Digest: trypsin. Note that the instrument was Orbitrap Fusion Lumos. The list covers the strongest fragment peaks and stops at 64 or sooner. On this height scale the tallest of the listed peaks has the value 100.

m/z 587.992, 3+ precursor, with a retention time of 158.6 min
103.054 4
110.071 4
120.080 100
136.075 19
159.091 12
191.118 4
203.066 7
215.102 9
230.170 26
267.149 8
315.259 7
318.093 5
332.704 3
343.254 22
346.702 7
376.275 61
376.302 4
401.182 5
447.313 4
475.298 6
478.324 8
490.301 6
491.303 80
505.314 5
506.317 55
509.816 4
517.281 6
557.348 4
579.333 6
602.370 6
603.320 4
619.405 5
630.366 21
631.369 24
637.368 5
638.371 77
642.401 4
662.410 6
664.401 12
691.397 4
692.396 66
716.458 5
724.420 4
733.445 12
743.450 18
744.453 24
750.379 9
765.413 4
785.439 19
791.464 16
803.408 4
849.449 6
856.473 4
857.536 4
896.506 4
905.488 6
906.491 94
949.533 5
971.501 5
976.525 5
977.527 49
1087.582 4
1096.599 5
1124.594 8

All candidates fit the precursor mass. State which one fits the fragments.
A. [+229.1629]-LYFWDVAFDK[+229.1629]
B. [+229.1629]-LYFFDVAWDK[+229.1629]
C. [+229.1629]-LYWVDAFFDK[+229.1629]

C, that is, [+229.1629]-LYWVDAFFDK[+229.1629].

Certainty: 0.99
Identified fragments:
| m/z | ion |
|---|---|
| 120.08 | immonium F |
| 906.49 | b5 |
| 491.30 | y2 |
| 638.37 | y3 |
| 692.40 | b3 |
| 376.28 | y1 |
| 506.32 | b2 |
| 977.53 | b6 |
| 230.17 | cleaved tag |
| 343.25 | b1 |
| 785.44 | y4 |
| 136.08 | immonium Y |
| 791.46 | b4 |
| 159.09 | immonium W |
| 664.40 | a3 |
| 215.10 | VD internal |
| 1124.59 | b7 |
| 478.32 | a2 |
| 315.26 | a1 |
| 401.18 | WVD internal |
| 949.53 | a6 |
| 971.50 | y6 |
| 1096.60 | a7 |
| 856.47 | y5 |